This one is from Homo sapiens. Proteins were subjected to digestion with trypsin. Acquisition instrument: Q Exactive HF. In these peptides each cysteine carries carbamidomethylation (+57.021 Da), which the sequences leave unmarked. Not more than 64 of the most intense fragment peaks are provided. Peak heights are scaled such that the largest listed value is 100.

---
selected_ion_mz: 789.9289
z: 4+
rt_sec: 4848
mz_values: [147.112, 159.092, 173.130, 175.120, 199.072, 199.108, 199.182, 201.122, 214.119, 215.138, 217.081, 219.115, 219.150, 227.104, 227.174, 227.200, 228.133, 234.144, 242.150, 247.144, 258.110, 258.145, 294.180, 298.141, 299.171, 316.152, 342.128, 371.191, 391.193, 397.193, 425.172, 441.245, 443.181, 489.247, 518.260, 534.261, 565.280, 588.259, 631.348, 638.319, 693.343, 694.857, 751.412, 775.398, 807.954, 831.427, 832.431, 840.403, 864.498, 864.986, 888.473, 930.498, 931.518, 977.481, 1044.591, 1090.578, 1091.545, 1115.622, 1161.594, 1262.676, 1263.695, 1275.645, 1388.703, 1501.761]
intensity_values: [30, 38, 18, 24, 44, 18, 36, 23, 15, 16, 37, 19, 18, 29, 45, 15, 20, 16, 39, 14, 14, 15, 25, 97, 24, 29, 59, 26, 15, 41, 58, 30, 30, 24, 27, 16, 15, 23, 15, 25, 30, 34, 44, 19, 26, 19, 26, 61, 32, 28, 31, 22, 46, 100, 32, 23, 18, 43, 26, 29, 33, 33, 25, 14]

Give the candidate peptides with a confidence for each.
IQEFLSGLPEDTVLLLLNAIHFQGFWR
Reliability: firm, 99%
Runners-up: none

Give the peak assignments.
y7 = 977.481, int. DTV-H2O = 298.141, y6 = 840.403, int. PED = 342.128, y12++ = 751.412, b2 = 242.150, W immonium = 159.092, y11++ = 694.857, y10 = 1275.645, y22++ = 1263.695, y14++ = 864.498, b8 = 888.473, y5 = 693.343, int. PEDT = 443.181, int. DTV = 316.152, b4 = 518.260, b3 = 371.191, y9 = 1161.594, y13++ = 807.954, y10++ = 638.319, y11 = 1388.703, y7++ = 489.247, int. LNA = 299.171, y1 = 175.120, y8 = 1090.578, b7 = 775.398, b5 = 631.348, y4 = 565.280, int. LSG = 258.145